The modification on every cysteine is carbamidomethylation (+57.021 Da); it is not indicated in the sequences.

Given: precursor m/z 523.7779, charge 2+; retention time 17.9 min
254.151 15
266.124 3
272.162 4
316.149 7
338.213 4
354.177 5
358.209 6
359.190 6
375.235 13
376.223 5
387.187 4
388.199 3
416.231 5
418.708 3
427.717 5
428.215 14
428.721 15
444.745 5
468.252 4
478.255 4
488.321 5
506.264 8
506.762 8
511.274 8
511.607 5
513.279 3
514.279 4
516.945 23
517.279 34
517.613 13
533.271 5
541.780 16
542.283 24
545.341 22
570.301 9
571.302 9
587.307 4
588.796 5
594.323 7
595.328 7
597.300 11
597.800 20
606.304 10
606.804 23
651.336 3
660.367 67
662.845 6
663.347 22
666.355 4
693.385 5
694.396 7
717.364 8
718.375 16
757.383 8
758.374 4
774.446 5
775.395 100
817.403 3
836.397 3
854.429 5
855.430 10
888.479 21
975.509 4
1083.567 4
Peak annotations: 375.235 y(3) | 488.321 y(4) | 545.341 y(5) | 660.367 y(6) | 775.395 y(7) | 388.199 y(7)++ | 888.479 y(8) | 444.745 y(8)++ | 975.509 y(9) | 272.162 b(3) | 387.187 b(4) | 358.209 y(3)-NH3 | 757.383 y(7)-H2O | 758.374 y(7)-NH3 | 254.151 b(3)-H2O | 854.429 b(9)-H2O | 359.190 a(4) | 316.149 int SLD
Best hit: ASLDN[Deamidated]GITVR - 99%
Mods: deamidation on N5; Precursor mass error: +0.8 ppm; Share of listed intensity explained: 42%; Backbone bonds with an ion: 7 of 9; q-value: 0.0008; Measured neutral mass: 1045.541 Da; Stretches of unproven order: T8-R10

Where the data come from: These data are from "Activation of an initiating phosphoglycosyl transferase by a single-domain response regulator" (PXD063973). The sample is from Myxococcus xanthus DK 1622. Protease: trypsin. How were the spectra acquired? On Orbitrap Exploris 480, using HCD.